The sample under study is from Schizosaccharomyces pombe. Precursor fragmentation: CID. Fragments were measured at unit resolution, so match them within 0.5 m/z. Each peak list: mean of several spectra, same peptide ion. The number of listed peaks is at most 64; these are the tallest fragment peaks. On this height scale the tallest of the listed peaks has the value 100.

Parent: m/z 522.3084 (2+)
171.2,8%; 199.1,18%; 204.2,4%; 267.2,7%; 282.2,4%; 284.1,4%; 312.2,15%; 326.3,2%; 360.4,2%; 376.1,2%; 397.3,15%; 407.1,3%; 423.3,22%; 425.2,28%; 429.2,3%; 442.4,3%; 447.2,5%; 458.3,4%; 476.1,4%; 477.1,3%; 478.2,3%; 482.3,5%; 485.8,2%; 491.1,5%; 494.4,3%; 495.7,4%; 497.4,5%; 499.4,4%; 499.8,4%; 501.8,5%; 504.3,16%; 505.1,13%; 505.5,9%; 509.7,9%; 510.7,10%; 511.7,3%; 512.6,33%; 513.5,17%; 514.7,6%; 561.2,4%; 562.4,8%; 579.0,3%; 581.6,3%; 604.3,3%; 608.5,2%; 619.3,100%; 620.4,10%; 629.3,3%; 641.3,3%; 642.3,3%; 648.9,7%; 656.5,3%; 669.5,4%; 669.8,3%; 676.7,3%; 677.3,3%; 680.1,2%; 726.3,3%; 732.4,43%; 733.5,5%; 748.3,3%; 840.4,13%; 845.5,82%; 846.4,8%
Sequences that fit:
  VVILGDSGVGK (confidence 99%)
Modified residues: none
Elemental formula: C46H82N12O15
Theoretical neutral mass: 1042.6023 Da
Share of listed intensity explained: 62%
Backbone bonds with an ion: 6 of 10
Protein match: Ypt/Rab-type GTPase ypt71 (ypt71, Q9HDY0)
Location: 11-21
Organism: Schizosaccharomyces pombe
Labelled peaks: 204.2 -> y2, 447.2 -> y5, 562.4 -> y6, 619.3 -> y7, 732.4 -> y8, 845.5 -> y9, 423.3 -> y9 2+, 199.1 -> b2, 312.2 -> b3, 425.2 -> b4, 482.3 -> b5, 840.4 -> b9, 429.2 -> y5-H2O, 171.2 -> a2, 397.3 -> a4, 620.4 -> y7 13C, 733.5 -> y8 13C, 846.4 -> y9 13C